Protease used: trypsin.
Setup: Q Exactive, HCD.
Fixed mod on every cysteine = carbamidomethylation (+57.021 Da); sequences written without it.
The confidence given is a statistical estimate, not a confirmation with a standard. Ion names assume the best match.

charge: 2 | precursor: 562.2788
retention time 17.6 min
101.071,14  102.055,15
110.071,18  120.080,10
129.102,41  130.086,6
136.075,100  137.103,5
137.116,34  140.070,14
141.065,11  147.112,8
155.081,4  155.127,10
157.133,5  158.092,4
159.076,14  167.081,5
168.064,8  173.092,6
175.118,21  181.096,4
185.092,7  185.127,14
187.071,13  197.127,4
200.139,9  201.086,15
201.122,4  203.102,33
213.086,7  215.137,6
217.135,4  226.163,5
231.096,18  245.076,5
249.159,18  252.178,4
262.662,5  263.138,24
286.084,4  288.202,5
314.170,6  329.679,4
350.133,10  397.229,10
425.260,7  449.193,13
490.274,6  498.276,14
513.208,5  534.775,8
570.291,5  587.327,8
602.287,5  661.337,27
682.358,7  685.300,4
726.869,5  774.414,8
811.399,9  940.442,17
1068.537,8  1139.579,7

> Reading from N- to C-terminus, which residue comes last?
Lysine (K)

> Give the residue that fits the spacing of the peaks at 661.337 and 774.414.
The observed gap, 113.077, agrees with the residue mass of leucine or isoleucine (L/I), 113.084.

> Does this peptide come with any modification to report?
Yes; a heavy SILAC label on K10.

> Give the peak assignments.
imm(Y) (136.08), y1-18 (137.12), y6 (661.34), imm(E) (102.06), a2 (159.08), y5 (498.28), b2 (187.07), y4 (397.23), y1 (155.13), b3 (350.13), y7 (774.41), y2 (226.16)

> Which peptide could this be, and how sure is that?
#1 GEYIYTGNAK[Label:13C(6)15N(2)] - 99%

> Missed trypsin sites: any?
Count: 0.

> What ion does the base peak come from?
m/z 136.075 is imm(Y): the immonium ion of tyrosine.

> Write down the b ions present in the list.
b2 and b3.

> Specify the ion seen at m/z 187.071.
The ion observed at m/z 187.071 is b2. It represents the first 2 residues (GE), charge 1+.